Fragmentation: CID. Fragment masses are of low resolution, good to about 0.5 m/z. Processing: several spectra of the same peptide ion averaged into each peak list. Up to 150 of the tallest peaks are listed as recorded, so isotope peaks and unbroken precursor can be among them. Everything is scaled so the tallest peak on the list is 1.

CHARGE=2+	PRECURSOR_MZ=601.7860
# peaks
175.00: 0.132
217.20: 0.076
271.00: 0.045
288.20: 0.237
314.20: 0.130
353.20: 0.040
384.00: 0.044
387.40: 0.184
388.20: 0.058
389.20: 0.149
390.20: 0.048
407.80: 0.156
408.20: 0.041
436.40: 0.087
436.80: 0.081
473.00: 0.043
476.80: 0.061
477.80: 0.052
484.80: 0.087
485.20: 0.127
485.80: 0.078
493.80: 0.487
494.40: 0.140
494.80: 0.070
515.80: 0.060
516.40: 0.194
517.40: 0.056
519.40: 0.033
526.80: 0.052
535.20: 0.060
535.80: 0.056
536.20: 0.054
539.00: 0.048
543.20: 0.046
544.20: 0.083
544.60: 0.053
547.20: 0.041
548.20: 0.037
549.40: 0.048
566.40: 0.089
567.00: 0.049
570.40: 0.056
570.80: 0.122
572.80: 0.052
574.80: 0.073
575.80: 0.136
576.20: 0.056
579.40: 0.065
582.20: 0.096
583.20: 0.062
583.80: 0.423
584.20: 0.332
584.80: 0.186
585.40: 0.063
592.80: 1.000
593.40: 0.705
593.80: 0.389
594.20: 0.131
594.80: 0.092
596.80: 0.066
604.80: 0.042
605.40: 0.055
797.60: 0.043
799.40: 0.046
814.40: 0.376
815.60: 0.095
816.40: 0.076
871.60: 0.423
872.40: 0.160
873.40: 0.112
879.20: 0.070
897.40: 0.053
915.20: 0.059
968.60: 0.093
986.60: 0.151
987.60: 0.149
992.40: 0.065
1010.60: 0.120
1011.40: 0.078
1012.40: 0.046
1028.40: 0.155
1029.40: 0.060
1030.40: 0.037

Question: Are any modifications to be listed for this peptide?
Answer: Modifications to report: none.

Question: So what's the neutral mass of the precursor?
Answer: 1201.557 Da, found by subtracting 1.00728 from the m/z and multiplying the difference by 2.

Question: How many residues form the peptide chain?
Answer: Its length is 11 residues.

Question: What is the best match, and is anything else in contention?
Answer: {"DTDGPNSEVLR": 0.99}

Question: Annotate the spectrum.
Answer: precursor-H2O²⁺ 592.80, y9²⁺ 493.80, y8 871.60, y7 814.40, y2 288.20, y4 516.40, y3 387.40, y8 isotope 872.40, y7²⁺ 407.80, b10 1028.40, y9 986.60, b4 389.20, y1 175.00, b3-H2O 314.20, b10-H2O 1010.60, b6-H2O 582.20, y7 isotope 815.60, y9-H2O 968.60, y8²⁺ 436.40, b2 217.20, b10 isotope 1029.40, y3 isotope 388.20, y4 isotope 517.40, b9-H2O 897.40, b4 isotope 390.20, b8-NH3 799.40

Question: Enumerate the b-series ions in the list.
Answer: b2, b4 and b10.

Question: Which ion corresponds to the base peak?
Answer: m/z 592.80, ion precursor-H2O²⁺, the whole peptide after loss of water.